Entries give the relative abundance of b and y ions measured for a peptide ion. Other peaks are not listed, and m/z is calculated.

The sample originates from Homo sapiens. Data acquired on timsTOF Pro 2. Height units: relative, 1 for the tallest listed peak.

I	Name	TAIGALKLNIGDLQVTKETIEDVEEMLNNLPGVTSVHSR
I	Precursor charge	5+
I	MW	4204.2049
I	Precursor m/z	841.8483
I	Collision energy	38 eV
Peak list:
399.210 , 0.45 y3+;
414.235 , 1.00 b5+;
470.254 , 0.55 y9++;
526.796 , 0.15 y10++;
585.310 , 0.15 y5+;
686.358 , 0.75 y6+;
785.426 , 0.37 y7+;
891.944 , 0.78 y16++;
939.501 , 0.72 y9+;
941.478 , 0.75 y17++;
1162.639 , 0.17 b22++;
1167.673 , 0.32 b12+;
1280.757 , 0.69 b13+

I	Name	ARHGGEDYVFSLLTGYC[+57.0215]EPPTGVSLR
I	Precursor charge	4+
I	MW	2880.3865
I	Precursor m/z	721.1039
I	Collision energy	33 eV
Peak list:
362.162 , 0.48 b7++;
413.743 , 0.52 y8++;
479.247 , 0.21 b5+;
493.228 , 0.55 b9++;
531.325 , 0.23 y5+;
558.279 , 0.24 y10++;
566.762 , 0.23 b10++;
608.290 , 0.40 b6+;
610.278 , 0.25 b11++;
632.373 , 0.27 y6+;
666.820 , 1.00 b12++;
723.317 , 0.21 b7+;
729.425 , 0.34 y7+;
802.397 , 0.42 b15++;
826.478 , 0.11 y8+;
875.446 , 0.09 y16++;
883.928 , 0.58 b16++;
955.521 , 0.11 y9+;
985.449 , 0.37 b9+;
1115.551 , 0.09 y10+;
1219.549 , 0.41 b11+;
1278.615 , 0.09 y11+;
1436.684 , 0.35 y13+

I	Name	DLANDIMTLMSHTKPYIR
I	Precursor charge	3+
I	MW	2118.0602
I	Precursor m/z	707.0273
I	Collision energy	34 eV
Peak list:
229.118 , 0.85 b2+;
288.203 , 0.20 y2+;
300.155 , 0.46 b3+;
414.198 , 0.93 b4+;
457.764 , 0.20 y7++;
501.280 , 0.51 y8++;
529.225 , 0.21 b5+;
548.319 , 0.60 y4+;
566.800 , 0.43 y9++;
623.342 , 0.23 y10++;
642.309 , 0.32 b6+;
673.866 , 0.39 y11++;
676.414 , 0.21 y5+;
739.386 , 0.92 y12++;
777.462 , 0.46 y6+;
795.928 , 0.80 y13++;
853.442 , 1.00 y14++;
910.463 , 0.45 y15++;
914.521 , 0.26 y7+;
916.440 , 0.57 b16++;
945.982 , 0.63 y16++;
987.482 , 0.30 b9+;
1001.553 , 0.11 y8+;
1002.524 , 0.21 y17++;
1132.593 , 0.10 y9+;
1245.677 , 0.24 y10+;
1346.725 , 0.22 y11+

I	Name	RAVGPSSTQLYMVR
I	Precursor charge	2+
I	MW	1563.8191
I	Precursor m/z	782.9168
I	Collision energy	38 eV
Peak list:
228.146 , 0.17 b2+;
327.214 , 0.30 b3+;
384.235 , 0.15 b4+;
568.291 , 0.17 y4+;
568.320 , 0.14 b6+;
655.352 , 0.80 b7+;
884.458 , 0.85 b9+;
910.482 , 0.28 y7+;
997.543 , 0.66 b10+;
1160.606 , 0.37 b11+;
1238.620 , 1.00 y11+;
1390.715 , 0.14 b13+

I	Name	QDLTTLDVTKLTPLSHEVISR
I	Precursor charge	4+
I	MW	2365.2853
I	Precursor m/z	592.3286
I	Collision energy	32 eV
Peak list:
357.177 , 0.16 b3+;
370.706 , 0.71 y6++;
375.235 , 0.34 y3+;
474.303 , 0.79 y4+;
519.291 , 0.67 y9++;
569.814 , 0.36 y10++;
603.346 , 0.33 y5+;
626.356 , 0.30 y11++;
690.404 , 1.00 y12++;
740.405 , 0.31 y6+;
740.928 , 0.94 y13++;
827.437 , 0.33 y7+;
847.975 , 0.36 y15++;
904.517 , 0.14 y16++;
940.521 , 0.17 y8+;
1037.574 , 0.46 y9+;
1138.621 , 0.49 y10+;
1251.706 , 0.14 y11+

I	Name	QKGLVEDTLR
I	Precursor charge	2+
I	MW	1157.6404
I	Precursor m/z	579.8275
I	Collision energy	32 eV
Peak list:
288.203 , 0.32 y2+;
389.251 , 0.48 y3+;
427.266 , 0.12 b4+;
504.278 , 0.22 y4+;
633.320 , 0.84 y5+;
732.389 , 0.62 y6+;
845.473 , 0.17 y7+;
902.494 , 1.00 y8+;
984.536 , 0.13 b9+

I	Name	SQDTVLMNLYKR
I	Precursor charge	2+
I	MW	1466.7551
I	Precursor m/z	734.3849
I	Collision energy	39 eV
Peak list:
303.214 , 0.10 y2+;
331.125 , 0.27 b3+;
432.173 , 0.51 b4+;
466.277 , 0.46 y3+;
531.241 , 0.30 b5+;
579.361 , 0.12 y4+;
644.325 , 0.24 b6+;
693.404 , 0.25 y5+;
824.445 , 0.47 y6+;
937.529 , 0.29 y7+;
1036.597 , 0.48 y8+;
1137.645 , 0.24 y9+;
1165.556 , 0.23 b10+;
1252.672 , 1.00 y10+

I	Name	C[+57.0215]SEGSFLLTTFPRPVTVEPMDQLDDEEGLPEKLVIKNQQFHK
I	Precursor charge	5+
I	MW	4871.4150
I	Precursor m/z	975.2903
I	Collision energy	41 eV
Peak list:
284.172 , 0.73 y2+;
377.113 , 0.49 b3+;
431.240 , 0.98 y3+;
668.234 , 1.00 b6+;
781.319 , 1.00 b7+;
797.390 , 0.73 b14++;
801.400 , 0.45 y6+;
929.495 , 0.55 y7+;
1011.504 , 0.45 b18++;
1096.498 , 0.78 b10+;
1134.087 , 0.45 y19++;
1247.093 , 0.82 b22++;
1254.732 , 0.82 y10+;
1312.172 , 0.94 y22++;
1426.218 , 0.82 y24++